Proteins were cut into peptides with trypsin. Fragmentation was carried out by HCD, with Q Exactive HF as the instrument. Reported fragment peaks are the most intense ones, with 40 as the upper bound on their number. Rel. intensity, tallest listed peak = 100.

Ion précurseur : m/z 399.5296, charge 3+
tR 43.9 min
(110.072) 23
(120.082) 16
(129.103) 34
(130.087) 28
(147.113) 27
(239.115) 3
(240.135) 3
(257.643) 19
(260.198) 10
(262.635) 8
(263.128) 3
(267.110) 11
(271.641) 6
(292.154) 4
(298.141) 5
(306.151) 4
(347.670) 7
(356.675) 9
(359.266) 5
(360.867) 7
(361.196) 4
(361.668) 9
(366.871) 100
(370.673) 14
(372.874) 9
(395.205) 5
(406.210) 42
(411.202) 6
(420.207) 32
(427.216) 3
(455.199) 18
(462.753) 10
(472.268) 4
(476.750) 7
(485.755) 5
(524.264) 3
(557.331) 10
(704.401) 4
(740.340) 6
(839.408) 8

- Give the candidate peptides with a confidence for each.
  HEKFS(ph)EVLK
Conf.: confident

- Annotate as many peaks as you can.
  imm H 110.072, imm F 120.082, y1-H2O 129.103, y1-NH3 130.087, y1 147.113, a2 239.115, y2 260.198, b4-H2O 2+ 262.635, b4-NH3 2+ 263.128, b2 267.110, b4 2+ 271.641, b5-H3PO4 2+ 306.151, y3 359.266, p-H3PO4 3+ 366.871, b6-H3PO4 2+ 370.673, b3 395.205, b7-H3PO4 2+ 420.207, b8-H3PO4 2+ 476.750, b4-H2O 524.264, y5-H3PO4 557.331, y6-H3PO4 704.401, b6-H3PO4 740.340, b7-H3PO4 839.408

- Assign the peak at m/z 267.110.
  m/z 267.110 is labelled b2, which refers to the first 2 residues (HE), charge 1+.